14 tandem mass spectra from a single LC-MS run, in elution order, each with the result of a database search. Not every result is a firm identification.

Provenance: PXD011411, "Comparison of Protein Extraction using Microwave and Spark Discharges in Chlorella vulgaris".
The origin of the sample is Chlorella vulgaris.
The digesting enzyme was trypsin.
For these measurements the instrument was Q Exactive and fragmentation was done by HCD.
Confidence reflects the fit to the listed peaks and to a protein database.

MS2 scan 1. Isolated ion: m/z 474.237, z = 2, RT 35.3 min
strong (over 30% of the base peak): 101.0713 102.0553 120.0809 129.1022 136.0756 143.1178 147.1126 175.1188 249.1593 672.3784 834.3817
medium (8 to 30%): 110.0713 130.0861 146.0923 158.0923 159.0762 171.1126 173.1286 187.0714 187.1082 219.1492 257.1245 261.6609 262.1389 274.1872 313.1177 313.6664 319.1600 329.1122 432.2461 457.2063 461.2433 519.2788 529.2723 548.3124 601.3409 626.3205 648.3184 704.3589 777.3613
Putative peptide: LGEESLGDK
Posterior probability: 0.99
Close rivals: n/a
Calculated mass: 946.4607 Da
Observed mass: 946.459 Da
Peptide ends: one end was not made by the enzyme
Fragment assignments:
mz,ion
102.0553,imm(E)
129.1022,y1-H2O
130.0861,y1-NH3
143.1178,a2
147.1126,y1
171.1126,b2
262.1389,y2
319.1600,y3
432.2461,y4
519.2788,y5
648.3184,y6
777.3613,y7
834.3817,y8

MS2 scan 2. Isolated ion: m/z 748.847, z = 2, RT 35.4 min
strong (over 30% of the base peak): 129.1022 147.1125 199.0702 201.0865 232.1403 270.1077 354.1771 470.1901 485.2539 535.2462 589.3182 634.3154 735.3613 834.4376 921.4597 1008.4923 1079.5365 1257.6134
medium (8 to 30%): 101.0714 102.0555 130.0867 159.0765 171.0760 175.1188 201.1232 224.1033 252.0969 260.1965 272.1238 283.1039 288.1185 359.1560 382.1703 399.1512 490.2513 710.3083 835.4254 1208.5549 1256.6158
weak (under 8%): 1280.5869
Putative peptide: ESAEASSVTVTSDGR picked at isotope +1
Posterior probability: 0.99
Close rivals: n/a
Calculated mass: 1494.6798 Da
Observed mass: 1495.679 Da (M+1 peak)
Fragment assignments:
mz,ion
102.0555,a1
159.0765,internal-SA
175.1188,y1
199.0702,b2-H2O
201.0865,internal-AE
201.1232,internal-VT
232.1403,y2
270.1077,b3-H2O
272.1238,internal-AEA
288.1185,b3
359.1560,internal-SAEA
399.1512,b4-H2O
470.1901,b5-H2O
535.2462,y5
634.3154,y6
735.3613,y7
834.4376,y8
921.4597,y9
1008.4923,y10
1079.5365,y11

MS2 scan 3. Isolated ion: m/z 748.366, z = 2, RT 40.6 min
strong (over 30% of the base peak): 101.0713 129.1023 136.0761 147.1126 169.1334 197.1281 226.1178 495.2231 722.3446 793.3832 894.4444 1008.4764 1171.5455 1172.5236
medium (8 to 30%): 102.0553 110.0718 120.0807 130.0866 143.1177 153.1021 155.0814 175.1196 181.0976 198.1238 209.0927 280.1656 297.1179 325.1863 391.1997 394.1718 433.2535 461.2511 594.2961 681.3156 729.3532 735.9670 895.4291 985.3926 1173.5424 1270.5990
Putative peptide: (+57.02)-APVYNTAGAVTSC(+57.02)K
Posterior probability: 0.55
Close rivals: n/a
Observed mass: 1494.717 Da
Fragment assignments:
mz,ion
101.0713,a1
129.1023,y1-H2O
130.0866,y1-NH3
136.0761,imm(Y)
147.1126,y1
169.1334,internal-PV-CO
197.1281,internal-PV
198.1238,a2
226.1178,b2
325.1863,b3
394.1718,y3
495.2231,y4
594.2961,y5
722.3446,y7
793.3832,y8
894.4444,y9
1008.4764,y10
1171.5455,y11
1270.5990,y12

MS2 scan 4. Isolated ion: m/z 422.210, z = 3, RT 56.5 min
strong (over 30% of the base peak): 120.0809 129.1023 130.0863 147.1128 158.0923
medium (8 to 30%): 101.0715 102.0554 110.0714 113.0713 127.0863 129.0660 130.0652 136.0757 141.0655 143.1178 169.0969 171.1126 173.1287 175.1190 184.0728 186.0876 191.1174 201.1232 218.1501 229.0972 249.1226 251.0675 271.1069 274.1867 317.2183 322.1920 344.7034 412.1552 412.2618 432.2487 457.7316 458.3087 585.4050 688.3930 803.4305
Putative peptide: NAFEDAK(+57.02)DAVK
Posterior probability: 0.65
Close rivals: NAFEDAKD(+57.02)AVK (0.05)
Localization is not certain.
Observed mass: 1263.608 Da
Fragment assignments, assuming the first:
mz,ion
102.0554,imm(E)
120.0809,imm(F)
129.1023,y1-H2O
130.0863,y1-NH3
147.1128,y1
158.0923,a2
186.0876,b2
317.2183,y3
344.7034,y6++
432.2487,y4
457.7316,y8-H2O++
688.3930,y6
803.4305,y7

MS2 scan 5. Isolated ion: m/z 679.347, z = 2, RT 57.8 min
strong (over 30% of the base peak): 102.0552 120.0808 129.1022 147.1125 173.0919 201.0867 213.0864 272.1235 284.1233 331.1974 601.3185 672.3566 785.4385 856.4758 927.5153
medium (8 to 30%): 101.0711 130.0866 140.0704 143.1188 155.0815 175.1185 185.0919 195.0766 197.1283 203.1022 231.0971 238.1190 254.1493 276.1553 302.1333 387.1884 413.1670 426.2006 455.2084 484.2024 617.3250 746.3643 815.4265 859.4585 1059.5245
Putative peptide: VN(+0.98)GATVNVGVDPSK
Posterior probability: 0.55
Close rivals: n/a
Observed mass: 1356.679 Da
Fragment assignments:
mz,ion
129.1022,y1-H2O
130.0866,y1-NH3
147.1125,y1
272.1235,b3
331.1974,y3
426.2006,b5-H2O
815.4265,y8

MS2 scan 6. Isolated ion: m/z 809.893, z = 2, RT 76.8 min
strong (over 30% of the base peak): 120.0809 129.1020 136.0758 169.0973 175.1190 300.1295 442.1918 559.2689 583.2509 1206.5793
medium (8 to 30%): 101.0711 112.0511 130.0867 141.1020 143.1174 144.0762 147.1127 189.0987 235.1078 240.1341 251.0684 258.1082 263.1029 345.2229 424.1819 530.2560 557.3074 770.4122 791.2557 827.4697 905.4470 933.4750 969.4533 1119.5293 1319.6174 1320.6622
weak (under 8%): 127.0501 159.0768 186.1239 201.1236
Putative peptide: (+57.02)-NQLSGEYGGVPDVAR
Posterior probability: 0.70
Close rivals: n/a
Observed mass: 1617.771 Da
Fragment assignments:
mz,ion
101.0711,imm(Q)
136.0758,imm(Y)
144.0762,a1
175.1190,y1
300.1295,b2
345.2229,y3
557.3074,y5
770.4122,y8
933.4750,y9
1119.5293,y11
1206.5793,y12

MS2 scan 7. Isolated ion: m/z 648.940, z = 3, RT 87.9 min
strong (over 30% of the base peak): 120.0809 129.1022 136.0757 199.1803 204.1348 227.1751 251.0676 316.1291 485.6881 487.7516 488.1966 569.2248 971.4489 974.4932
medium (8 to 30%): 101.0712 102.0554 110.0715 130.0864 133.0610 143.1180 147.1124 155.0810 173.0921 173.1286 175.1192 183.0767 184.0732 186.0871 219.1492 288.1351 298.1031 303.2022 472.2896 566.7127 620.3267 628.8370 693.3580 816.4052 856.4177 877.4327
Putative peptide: EADSDGDGQVDYNE(+57.02)FVK
Posterior probability: 0.30
Close rivals: n/a
Observed mass: 1943.798 Da
Fragment assignments:
mz,ion
101.0712,imm(Q)
102.0554,a1
120.0809,imm(F)
129.1022,y1-H2O
130.0864,y1-NH3
136.0757,imm(Y)
147.1124,y1
173.0921,a2
183.0767,b2-H2O
298.1031,b3-H2O
693.3580,y5
856.4177,y6
971.4489,y7

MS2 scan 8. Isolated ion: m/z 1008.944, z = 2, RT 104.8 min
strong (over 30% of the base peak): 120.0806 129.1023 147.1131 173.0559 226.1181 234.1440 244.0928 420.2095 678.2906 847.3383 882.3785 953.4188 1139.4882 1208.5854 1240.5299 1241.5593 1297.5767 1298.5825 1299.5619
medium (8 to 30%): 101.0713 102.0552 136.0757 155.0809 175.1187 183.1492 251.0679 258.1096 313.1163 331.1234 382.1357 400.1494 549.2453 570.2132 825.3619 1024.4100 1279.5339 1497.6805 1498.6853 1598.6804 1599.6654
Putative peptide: DGASSTSLGTWAGFEEGESK picked at isotope +1
Posterior probability: 0.99
Close rivals: n/a
Calculated mass: 2014.8756 Da
Observed mass: 2015.873 Da (M+1 peak)
Fragment assignments:
mz,ion
102.0552,imm(E)
120.0806,imm(F)
129.1023,y1-H2O
147.1131,y1
173.0559,b2
234.1440,y2
244.0928,b3
313.1163,b4-H2O
331.1234,b4
400.1494,b5-H2O
420.2095,y4
549.2453,y5
678.2906,y6
825.3619,y7
882.3785,y8
953.4188,y9
1139.4882,y10
1240.5299,y11
1279.5339,y12-H2O
1297.5767,y12
1298.5825,y12 isotope
1497.6805,y14
1498.6853,y14 isotope

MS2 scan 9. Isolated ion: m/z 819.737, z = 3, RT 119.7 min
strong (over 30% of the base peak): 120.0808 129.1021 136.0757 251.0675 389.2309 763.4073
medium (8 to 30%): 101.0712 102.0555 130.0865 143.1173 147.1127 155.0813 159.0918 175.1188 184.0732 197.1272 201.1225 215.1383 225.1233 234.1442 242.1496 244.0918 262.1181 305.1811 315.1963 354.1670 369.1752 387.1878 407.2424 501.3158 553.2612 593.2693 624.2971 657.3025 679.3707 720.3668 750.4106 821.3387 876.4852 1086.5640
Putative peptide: LGVNQLSGGLDDFNM(+15.99)QAGGFIASK picked at isotope +2
Posterior probability: 0.55
Close rivals: n/a
Observed mass: 2456.189 Da (M+2 peak)
Fragment assignments:
mz,ion
101.0712,imm(Q)
120.0808,imm(F)
129.1021,y1-H2O
130.0865,y1-NH3
143.1173,a2
147.1127,y1
201.1225,y4-NH3++
234.1442,y2
262.1181,internal-GGF
305.1811,y3
679.3707,y7
750.4106,y8

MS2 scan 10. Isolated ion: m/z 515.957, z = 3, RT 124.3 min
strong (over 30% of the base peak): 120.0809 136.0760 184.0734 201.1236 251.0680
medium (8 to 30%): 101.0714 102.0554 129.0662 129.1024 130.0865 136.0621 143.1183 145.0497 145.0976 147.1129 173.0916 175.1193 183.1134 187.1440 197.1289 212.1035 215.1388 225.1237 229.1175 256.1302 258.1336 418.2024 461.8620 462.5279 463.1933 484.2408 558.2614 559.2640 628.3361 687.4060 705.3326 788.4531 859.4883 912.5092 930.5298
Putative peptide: DLTATIAATGQEILK picked at isotope +1
Posterior probability: 0.99
Close rivals: n/a
Calculated mass: 1543.8457 Da
Observed mass: 1544.849 Da (M+1 peak)
Fragment assignments:
mz,ion
101.0714,imm(Q)
102.0554,imm(E)
129.1024,y1-H2O
130.0865,y1-NH3
147.1129,y1
187.1440,y3++
201.1236,a2
229.1175,b2
484.2408,b5-H2O
687.4060,y6
788.4531,y7
859.4883,y8
912.5092,y9-H2O
930.5298,y9

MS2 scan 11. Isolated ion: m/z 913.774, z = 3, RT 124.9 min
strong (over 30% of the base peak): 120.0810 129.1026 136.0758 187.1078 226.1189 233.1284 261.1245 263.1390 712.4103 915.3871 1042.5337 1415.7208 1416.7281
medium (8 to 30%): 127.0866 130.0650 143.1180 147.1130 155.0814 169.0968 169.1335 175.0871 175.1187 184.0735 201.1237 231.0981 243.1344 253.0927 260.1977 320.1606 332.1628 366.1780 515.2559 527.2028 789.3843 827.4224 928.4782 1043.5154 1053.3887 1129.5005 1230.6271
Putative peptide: M(+15.99)DGDNLNNYVAVPYLNTDPAVQAAR picked at isotope +2
Posterior probability: 0.90
Close rivals: n/a
Calculated mass: 2736.2813 Da
Observed mass: 2738.300 Da (M+2 peak)
Fragment assignments:
mz,ion
136.0758,imm(Y)
175.1187,y1
712.4103,y7
827.4224,y8
928.4782,y9
1042.5337,y10
1053.3887,b9
1415.7208,y13
1416.7281,y13 isotope

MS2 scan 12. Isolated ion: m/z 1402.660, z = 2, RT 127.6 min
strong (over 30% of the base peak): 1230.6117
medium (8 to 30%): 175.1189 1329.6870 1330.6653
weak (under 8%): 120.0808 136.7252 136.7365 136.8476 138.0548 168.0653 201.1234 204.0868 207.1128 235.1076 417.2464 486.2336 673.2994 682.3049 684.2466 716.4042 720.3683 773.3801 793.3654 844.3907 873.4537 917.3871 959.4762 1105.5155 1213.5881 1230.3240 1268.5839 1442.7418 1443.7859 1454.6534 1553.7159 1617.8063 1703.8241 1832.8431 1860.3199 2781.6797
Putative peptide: SFLSSSTTC(+57.02)ESSSLVPSSGGEWILER picked at isotope +1
Posterior probability: 0.90
Close rivals: n/a
Calculated mass: 2802.3018 Da
Observed mass: 2803.305 Da (M+1 peak)
Fragment assignments:
mz,ion
120.0808,imm(F)
175.1189,y1
201.1234,internal-LS
207.1128,a2
235.1076,b2
417.2464,y3
486.2336,internal-GEWI
716.4042,y5
793.3654,b8-H2O
959.4762,y8
1213.5881,y11-NH3
1230.6117,y11
1329.6870,y12
1442.7418,y13

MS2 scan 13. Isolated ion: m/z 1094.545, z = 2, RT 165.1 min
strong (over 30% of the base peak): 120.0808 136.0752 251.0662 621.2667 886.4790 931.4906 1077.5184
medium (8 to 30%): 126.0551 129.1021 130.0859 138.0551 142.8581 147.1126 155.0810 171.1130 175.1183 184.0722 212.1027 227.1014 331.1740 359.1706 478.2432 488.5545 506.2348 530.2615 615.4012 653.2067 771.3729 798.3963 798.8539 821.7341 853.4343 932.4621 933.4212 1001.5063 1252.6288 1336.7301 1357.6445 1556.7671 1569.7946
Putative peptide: PGGFFDPLGLADDPDTLAELK
Posterior probability: 0.90
Close rivals: n/a
Calculated mass: 2187.0736 Da
Observed mass: 2187.075 Da
Peptide ends: one end was not made by the enzyme
Fragment assignments:
mz,ion
120.0808,imm(F)
129.1021,y1-H2O
130.0859,y1-NH3
147.1126,y1
155.0810,b2
212.1027,b3
331.1740,a4
359.1706,b4
478.2432,a5
506.2348,b5
621.2667,b6
886.4790,y8
1001.5063,b10

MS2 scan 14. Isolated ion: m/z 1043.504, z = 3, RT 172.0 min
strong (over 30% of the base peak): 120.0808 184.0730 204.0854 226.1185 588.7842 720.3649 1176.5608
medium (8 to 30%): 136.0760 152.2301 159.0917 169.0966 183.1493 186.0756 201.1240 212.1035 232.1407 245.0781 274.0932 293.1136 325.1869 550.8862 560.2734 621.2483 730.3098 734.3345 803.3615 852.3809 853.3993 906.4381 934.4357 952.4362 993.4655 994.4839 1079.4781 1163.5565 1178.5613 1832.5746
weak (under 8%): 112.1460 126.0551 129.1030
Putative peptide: TDEFGAISILENEAAGSFVPQVYENVDGR picked at isotope +1
Posterior probability: 0.90
Close rivals: n/a
Calculated mass: 3126.4782 Da
Observed mass: 3127.490 Da (M+1 peak)
Fragment assignments:
mz,ion
120.0808,imm(F)
136.0760,imm(Y)
201.1240,internal-IS
226.1185,internal-PQ
232.1407,y2
245.0781,internal-DE
293.1136,internal-YE
325.1869,internal-VPQ
560.2734,y5
588.7842,y10++
621.2483,b6
734.3345,b7
803.3615,b8-H2O
852.3809,y7
934.4357,b9
1176.5608,b11